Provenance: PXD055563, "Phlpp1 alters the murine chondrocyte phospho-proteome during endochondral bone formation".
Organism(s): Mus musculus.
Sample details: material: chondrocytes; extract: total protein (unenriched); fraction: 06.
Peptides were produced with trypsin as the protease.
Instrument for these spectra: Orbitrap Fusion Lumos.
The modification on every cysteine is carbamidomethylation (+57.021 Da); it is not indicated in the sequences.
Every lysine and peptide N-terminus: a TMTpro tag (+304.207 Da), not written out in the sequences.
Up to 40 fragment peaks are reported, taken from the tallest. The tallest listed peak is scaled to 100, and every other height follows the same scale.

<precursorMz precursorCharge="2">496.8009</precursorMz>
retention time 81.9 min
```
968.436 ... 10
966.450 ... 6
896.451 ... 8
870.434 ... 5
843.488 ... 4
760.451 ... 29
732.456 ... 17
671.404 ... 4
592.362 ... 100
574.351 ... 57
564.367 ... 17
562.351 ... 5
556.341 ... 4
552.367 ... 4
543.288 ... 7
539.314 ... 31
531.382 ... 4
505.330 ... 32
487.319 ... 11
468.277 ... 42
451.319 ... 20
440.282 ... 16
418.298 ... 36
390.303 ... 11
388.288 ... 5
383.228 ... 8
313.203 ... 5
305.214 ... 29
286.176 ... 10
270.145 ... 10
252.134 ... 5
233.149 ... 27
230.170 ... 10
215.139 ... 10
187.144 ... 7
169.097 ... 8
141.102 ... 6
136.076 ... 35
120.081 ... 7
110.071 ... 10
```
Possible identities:
  AVSDLAL | 60%
  anything else | 40%
Precursor neutral mass: 991.587 Da
Peak labels:
intact tag	305.21
b3	562.35
b6-H2O	843.49